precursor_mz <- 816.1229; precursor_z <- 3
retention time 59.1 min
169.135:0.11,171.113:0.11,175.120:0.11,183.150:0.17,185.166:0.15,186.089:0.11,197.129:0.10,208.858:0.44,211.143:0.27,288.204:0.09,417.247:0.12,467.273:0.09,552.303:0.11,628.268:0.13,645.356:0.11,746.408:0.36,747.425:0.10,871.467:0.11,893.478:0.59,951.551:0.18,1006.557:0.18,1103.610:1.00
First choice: VPILANLTEFGSTPLFTLDELR
Chance of being right: 90%
Other contenders: none
Elemental formula: C113H180N26O34
Monoisotopic mass: 2445.3155 Da
Bond coverage: 10 of 21
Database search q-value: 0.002
Neutral mass: 2445.347 Da
Order not fixed by the main ion series: V1-P2, I3-E9, F10-T13, L18-D19
Ions assigned:
169.135:0.11 "a2+",171.113:0.11 "?",175.120:0.11 "y1+",183.150:0.17 "int PI-CO",185.166:0.15 "?",186.089:0.11 "int AN",197.129:0.10 "b2+",208.858:0.44 "?",211.143:0.27 "int PI",288.204:0.09 "y2+",417.247:0.12 "y3+",467.273:0.09 "?",552.303:0.11 "y9++",628.268:0.13 "?",645.356:0.11 "y5+",746.408:0.36 "y6+",747.425:0.10 "?",871.467:0.11 "?",893.478:0.59 "y7+",951.551:0.18 "b9+",1006.557:0.18 "y8+",1103.610:1.00 "y9+"

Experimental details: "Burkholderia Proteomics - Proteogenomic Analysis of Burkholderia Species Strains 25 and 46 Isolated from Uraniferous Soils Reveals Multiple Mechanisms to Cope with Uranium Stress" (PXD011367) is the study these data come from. Species: Burkholderia sp. H5.7(2011). Sample details: strain: SRS-46; genome: SAMN08567954; material: cells; treatment: uranyl nitrate; dose: 1000 µM uranium; time: 1 day; medium: 4 M medium with 0.04% yeast extract. The protease used was trypsin. What were the spectra measured on? Q Exactive.